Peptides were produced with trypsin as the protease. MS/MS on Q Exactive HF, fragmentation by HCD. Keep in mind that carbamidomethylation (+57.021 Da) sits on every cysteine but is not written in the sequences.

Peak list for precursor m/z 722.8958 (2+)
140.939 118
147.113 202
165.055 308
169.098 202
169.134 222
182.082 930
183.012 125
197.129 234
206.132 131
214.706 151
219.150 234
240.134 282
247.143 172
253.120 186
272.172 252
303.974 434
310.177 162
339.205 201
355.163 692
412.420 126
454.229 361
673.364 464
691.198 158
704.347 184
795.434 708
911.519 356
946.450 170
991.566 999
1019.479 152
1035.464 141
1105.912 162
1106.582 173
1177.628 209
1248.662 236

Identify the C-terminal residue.
That is lysine (K).

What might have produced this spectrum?
1. VPAADPVPQLFYK	99%

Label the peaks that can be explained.
y1 = 147.113, PA internal = 169.098, a2 = 169.134, b2 = 197.129, PAA internal = 240.134, y2 = 310.177, b4 = 339.205, PAAD internal = 355.163, b5 = 454.229, y12^2 = 673.364, y6 = 795.434, y8 = 991.566, y9 = 1106.582, y10 = 1177.628, y11 = 1248.662

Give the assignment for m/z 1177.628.
Identity of m/z 1177.628: y10 - the last 10 residues (ADPVPQLFYK), charge 1+.

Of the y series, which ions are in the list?
y1, y2, y6, y8, y9, y10, y11 and y12.

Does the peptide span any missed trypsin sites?
None.